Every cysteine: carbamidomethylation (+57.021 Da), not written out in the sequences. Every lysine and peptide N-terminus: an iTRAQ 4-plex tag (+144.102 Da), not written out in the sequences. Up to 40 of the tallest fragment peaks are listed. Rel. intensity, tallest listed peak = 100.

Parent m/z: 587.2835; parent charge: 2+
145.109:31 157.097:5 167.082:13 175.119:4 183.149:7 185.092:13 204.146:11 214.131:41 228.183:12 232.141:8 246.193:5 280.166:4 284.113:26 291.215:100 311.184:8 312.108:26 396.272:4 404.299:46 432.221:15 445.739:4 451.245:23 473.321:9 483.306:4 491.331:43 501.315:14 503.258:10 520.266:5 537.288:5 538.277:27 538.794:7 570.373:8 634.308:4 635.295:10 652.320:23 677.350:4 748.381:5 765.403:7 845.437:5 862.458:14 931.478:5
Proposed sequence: S[+79.9663]PLNSCK (0.99)
Modifications: phosphorylation on S1 | Chemical formula: C40[13C]6H81N12[15N]2O17PS | Calculated monoisotopic mass: 1172.5504 Da | Cleavages seen: 6 of 6 | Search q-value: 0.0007 | Protein: MARVEL domain-containing protein 2 (MARVELD2, Q8N4S9) | Protein's organism: Homo sapiens | Observed mass: 1172.552 Da
Annotated peaks:
145.109 → whole tag
284.113 → a1
291.215 → y1
311.184 → b2-H3PO4
312.108 → b1
451.245 → y2
520.266 → y3-H2O
538.277 → y3
634.308 → y4-H2O
635.295 → y4-NH3
652.320 → y4
748.381 → y5-NH3
765.403 → y5
845.437 → y6-NH3
862.458 → y6

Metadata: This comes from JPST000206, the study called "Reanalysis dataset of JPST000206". Material from Homo sapiens was analysed. The sample: strain: HCT116; material: cells; extract: IMAC phosphopeptide enrichment; itraq mix: metastatic clone (116, 117) and non-metastatic parent clone (114, 115). Enzyme used for proteolysis: trypsin. The measurements were made on LTQ Orbitrap Velos.